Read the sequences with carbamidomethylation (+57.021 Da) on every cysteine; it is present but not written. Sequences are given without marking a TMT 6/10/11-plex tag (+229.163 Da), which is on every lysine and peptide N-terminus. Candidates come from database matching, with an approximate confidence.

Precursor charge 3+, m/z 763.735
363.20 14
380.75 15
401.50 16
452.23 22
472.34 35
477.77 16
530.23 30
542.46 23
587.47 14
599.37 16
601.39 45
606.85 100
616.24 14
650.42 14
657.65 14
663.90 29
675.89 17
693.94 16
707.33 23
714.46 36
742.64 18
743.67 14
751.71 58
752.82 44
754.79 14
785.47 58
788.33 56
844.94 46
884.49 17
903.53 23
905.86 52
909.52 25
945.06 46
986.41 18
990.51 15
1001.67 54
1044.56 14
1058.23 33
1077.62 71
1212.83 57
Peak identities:
mz,ion
401.50,y3 +ILR
472.34,y4 +A
601.39,y5 +E
714.46,y6 +I
785.47,y7 +A
884.49,y8 +V
1044.56,y9 +C
1212.83,y11 +PA
606.85,y11(2+)
650.42,y12(2+) +S
693.94,y13(2+) +S
599.37,b3 +LQQ
903.53,b6 +SGC
990.51,b7 +S
1077.62,b8 +S
788.33,b13(2+)
844.94,b14(2+) +I
909.52,b15(2+) +E
945.06,b16(2+) +A
1001.67,b17(2+) +I
1058.23,b18(2+) +L
Proposed sequence: LQQSGCSSPACVAIEAILR, 0.99
Theoretical neutral mass: 2288.1820 Da

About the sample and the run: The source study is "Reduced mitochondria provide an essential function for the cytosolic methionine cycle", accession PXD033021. The sample derives from Paratrimastix pyriformis. Sample details: material: cells; tmt channels: differential centrifugation subcellular fractions (LOPIT). Proteolysis was carried out with trypsin. Acquired on Orbitrap Fusion with CID. Fragment tolerance: 0.5 m/z.